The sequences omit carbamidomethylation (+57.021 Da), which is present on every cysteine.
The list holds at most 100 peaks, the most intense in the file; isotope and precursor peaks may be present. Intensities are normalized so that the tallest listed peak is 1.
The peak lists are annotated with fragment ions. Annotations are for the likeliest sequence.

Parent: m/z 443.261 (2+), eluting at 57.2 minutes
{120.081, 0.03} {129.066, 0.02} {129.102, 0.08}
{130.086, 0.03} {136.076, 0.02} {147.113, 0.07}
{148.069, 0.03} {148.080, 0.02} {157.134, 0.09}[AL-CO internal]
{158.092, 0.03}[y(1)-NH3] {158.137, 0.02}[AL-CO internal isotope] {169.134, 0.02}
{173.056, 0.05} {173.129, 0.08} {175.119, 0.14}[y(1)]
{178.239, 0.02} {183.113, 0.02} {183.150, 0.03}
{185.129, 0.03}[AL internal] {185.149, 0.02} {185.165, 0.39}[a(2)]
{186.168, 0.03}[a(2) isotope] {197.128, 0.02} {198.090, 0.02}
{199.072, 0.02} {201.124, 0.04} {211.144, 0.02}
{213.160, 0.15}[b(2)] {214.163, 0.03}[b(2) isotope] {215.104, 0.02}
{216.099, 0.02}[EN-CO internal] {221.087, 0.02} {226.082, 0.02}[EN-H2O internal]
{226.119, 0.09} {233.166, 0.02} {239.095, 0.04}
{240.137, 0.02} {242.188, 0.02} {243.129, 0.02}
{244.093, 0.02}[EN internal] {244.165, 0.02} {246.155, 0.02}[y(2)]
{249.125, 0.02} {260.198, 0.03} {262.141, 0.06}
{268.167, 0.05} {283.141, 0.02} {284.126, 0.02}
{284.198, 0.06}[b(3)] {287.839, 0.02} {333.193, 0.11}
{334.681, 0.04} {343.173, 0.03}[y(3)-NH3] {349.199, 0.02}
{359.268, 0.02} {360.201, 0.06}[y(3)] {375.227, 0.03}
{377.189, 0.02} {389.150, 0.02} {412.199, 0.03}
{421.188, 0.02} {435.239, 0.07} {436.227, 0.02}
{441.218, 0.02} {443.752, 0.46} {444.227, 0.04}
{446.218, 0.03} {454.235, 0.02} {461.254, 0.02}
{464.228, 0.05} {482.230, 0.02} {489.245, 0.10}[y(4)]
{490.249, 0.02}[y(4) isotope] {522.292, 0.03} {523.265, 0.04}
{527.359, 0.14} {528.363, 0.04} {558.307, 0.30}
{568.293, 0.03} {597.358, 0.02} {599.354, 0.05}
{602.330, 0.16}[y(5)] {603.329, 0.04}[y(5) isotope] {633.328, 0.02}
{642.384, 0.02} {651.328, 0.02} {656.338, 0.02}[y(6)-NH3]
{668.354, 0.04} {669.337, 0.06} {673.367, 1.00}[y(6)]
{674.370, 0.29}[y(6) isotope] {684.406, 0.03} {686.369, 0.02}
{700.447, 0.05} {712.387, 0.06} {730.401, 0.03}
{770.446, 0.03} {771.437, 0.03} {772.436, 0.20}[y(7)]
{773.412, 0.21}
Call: IVALENAR (99%)
PTMs: none | Elemental formula: C38H68N12O12 | Intensity explained: 46% | Bonds covered: 7 of 7 | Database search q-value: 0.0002 | Protein match: Myosin-2 (myo-2, P12845) | Protein positions: 1427-1434 | Organism: Caenorhabditis elegans | Precursor neutral mass: 884.507 Da

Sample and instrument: Species of origin: Caenorhabditis elegans. Sample conditions: material: whole body; genotype: wild type; treatment: Pseudomonas lurida MYb11; time: 12 h post L4 (young adult); medium: peptone-free medium plates. The proteins had been digested by trypsin. Acquired on Orbitrap Fusion Lumos with HCD.